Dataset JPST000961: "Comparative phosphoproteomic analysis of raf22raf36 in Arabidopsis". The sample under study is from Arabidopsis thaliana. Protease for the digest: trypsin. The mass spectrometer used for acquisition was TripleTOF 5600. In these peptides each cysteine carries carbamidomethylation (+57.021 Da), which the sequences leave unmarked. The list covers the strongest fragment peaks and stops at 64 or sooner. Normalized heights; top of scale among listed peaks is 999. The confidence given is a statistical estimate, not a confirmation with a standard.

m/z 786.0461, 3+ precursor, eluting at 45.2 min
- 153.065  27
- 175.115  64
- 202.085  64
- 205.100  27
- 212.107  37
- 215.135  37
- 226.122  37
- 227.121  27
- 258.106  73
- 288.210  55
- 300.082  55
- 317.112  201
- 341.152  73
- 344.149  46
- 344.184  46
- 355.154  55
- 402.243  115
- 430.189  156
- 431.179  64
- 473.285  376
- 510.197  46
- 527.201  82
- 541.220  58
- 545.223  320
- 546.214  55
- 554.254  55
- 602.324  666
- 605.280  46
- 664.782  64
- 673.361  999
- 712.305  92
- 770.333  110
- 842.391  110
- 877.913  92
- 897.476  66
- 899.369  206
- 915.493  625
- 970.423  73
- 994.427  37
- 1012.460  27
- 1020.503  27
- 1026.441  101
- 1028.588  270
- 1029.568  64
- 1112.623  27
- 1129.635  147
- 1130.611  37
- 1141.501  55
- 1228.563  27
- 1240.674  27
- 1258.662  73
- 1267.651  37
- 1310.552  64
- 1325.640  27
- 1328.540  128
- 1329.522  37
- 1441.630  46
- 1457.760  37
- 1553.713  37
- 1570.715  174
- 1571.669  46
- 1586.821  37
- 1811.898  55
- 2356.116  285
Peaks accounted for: 402.243 [y3 +NLR], 473.285 [y4 +A], 602.324 [y5 +E], 673.361 [y6 +A], 915.493 [y8 +EI], 1028.588 [y9 +L], 1129.635 [y10 +T], 1258.662 [y11 +Q(+0.98)], 1457.760 [y13 +AQ], 1586.821 [y14 +E], 1811.898 [y16 +PQ], 1020.503 [y18(2+) +ID], 202.085 [b2 +NS], 317.112 [b3 +D], 430.189 [b4 +I], 545.223 [b5 +D], 770.333 [b7 +PQ], 899.369 [b8 +E], 970.423 [b9 +A], 1328.540 [b12 +QQ(+0.98)T], 1441.630 [b13 +L], 1570.715 [b14 +E], 897.476 [y8-18], 1240.674 [y11-18], 300.082 [b3-17], 527.201 [b5-18], 1310.552 [b12-18], 2356.116 [precursor], 344.149 [int. DID], 344.184 [int. Q(+0.98)TL], 431.179 [int. SDID], 554.254 [int. PQEAQ]
Suggested sequence: NSDIDPQEAQQ(+0.98)TLEIAEANLR
Estimated confidence: probable, 90%
Not ruled out: NSDIDPQEAQ(+0.98)QTLEIAEANLR - outside chance, 5%
The peaks do not settle the modification site.
Elemental formula: C97H158N28O40
Error: -1.1 ppm
Matched intensity: 78%
Backbone bonds with an ion: 16 of 20
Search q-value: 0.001
Source protein: ATP synthase epsilon chain, chloroplastic (atpE, P09468)
Taxon: Arabidopsis thaliana
Residues whose order the peaks leave open: N1-S2, P6-Q7, N19-R21